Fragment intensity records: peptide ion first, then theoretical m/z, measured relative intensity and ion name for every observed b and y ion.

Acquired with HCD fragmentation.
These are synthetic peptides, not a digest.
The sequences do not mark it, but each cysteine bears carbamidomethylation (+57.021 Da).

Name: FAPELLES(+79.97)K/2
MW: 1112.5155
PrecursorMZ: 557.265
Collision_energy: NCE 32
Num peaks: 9
147.113 43 y1+
219.113 86 b2+
314.111 10 y2+
443.154 7 y3+
448.212 49 y7++
556.238 16 y4+
669.322 39 y5+
895.417 100 y7+
966.454 16 y8+

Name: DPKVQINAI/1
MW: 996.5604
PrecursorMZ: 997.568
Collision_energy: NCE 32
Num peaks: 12
213.087 7 b2+
317.182 4 y3+
341.182 31 b3+
430.266 3 y4+
440.250 39 b4+
558.325 7 y5+
568.309 30 b5+
681.393 33 b6+
785.488 8 y7+
795.436 6 b7+
866.473 12 b8+
882.541 100 y8+

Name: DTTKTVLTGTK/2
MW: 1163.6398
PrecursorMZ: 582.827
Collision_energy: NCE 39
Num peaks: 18
147.113 53 y1+
217.082 24 b2+
248.160 24 y2+
305.182 41 y3+
406.230 60 y4+
424.266 11 y8++
446.225 4 b4+
474.790 8 y9++
519.314 44 y5+
525.314 10 y10++
547.272 10 b5+
618.382 37 y6+
646.341 8 b6+
719.430 100 y7+
759.425 4 b7+
847.525 34 y8+
917.494 2 b9+
948.572 19 y9+

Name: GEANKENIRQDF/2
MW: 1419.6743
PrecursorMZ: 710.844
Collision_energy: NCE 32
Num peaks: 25
166.086 8 y1+
187.071 57 b2+
258.108 25 b3+
281.113 4 y2+
372.151 11 b4+
409.172 4 y3+
500.246 6 b5+
506.762 9 b9++
525.272 20 y8++
565.273 42 y4+
570.791 7 b10++
582.294 26 y9++
617.812 45 y10++
628.305 43 b11++
629.289 19 b6+
678.357 18 y5+
682.334 6 y11++
743.332 5 b7+
792.400 57 y6+
856.416 8 b8+
921.442 100 y7+
1012.517 7 b9+
1049.537 33 y8+
1163.580 18 y9+
1234.617 12 y10+

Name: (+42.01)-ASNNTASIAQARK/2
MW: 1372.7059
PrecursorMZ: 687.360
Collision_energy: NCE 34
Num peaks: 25
147.113 3 y1+
201.087 10 b2+
303.214 8 y2+
315.130 7 b3+
343.719 1 y6++
374.251 16 y3+
387.235 3 y7++
422.754 4 y8++
429.173 14 b4+
473.277 6 y9++
502.310 25 y4+
530.221 21 b5+
530.299 8 y10++
573.347 70 y5+
587.320 6 y11++
601.258 1 b6+
614.307 3 b12++
630.836 12 y12++
686.431 33 y6+
773.463 100 y7+
844.500 82 y8+
945.548 40 y9+
1059.591 19 y10+
1173.633 4 y11+
1260.666 1 y12+

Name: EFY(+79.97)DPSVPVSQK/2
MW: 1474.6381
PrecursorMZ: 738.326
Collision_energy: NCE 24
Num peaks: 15
147.113 4 y1+
277.118 4 b2+
362.203 10 y3+
421.243 5 y8++
461.272 2 y4+
520.148 4 b3+
558.325 100 y5+
635.175 6 b4+
657.393 6 y6+
673.805 5 y11++
744.425 4 y7+
841.478 31 y8+
918.328 10 b7+
956.505 8 y9+
1199.534 9 y10+

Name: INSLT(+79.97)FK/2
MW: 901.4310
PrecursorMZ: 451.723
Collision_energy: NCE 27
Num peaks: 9
147.113 10 y1+
228.134 50 b2+
294.181 22 y2+
315.166 8 b3+
395.181 2 y6++
475.195 9 y3+
588.279 5 y4+
675.311 80 y5+
789.354 100 y6+

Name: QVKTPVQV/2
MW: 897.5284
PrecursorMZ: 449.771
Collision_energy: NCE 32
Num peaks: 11
118.086 39 y1+
228.134 100 b2+
246.145 28 y2+
277.668 17 b5++
356.229 6 b3+
391.232 11 b7++
442.266 11 y4+
457.277 22 b4+
554.330 11 b5+
653.398 28 b6+
671.409 17 y6+

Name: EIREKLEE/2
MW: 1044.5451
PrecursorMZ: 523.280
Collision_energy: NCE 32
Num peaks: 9
148.060 38 y1+
243.134 35 b2+
385.232 40 b6++
449.753 100 b7++
458.759 97 y7++
656.373 88 b5+
769.457 66 b6+
803.426 23 y6+
898.499 26 b7+

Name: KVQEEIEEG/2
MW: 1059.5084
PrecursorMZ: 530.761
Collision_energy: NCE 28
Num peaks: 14
205.082 21 y2+
228.171 3 b2+
307.661 3 b5++
334.124 8 y3+
356.229 13 b3+
364.203 4 b6++
428.724 7 b7++
447.209 2 y4+
485.272 7 b4+
493.245 2 b8++
614.314 37 b5+
727.398 71 b6+
856.441 100 b7+
985.484 2 b8+

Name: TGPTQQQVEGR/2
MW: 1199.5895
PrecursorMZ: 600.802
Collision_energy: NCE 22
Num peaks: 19
159.076 2 b2+
175.119 1 y1+
232.140 11 y2+
256.129 1 b3+
357.177 3 b4+
361.183 12 y3+
460.251 7 y4+
485.235 8 b5+
521.767 100 y9++
550.278 15 y10++
588.310 12 y5+
613.294 4 b6+
716.369 18 y6+
741.353 3 b7+
840.421 5 b8+
844.427 8 y7+
945.475 3 y8+
969.464 5 b9+
1042.528 2 y9+

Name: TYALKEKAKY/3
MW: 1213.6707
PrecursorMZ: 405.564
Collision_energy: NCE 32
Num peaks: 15
182.081 42 y1+
265.118 16 b2+
310.176 13 y2+
336.155 4 b3+
381.213 10 y3+
383.727 34 y6++
440.269 34 y7++
475.787 100 y8++
509.308 10 y4+
517.306 2 b9++
557.319 31 y9++
638.351 19 y5+
766.446 25 y6+
879.530 5 y7+
950.567 2 y8+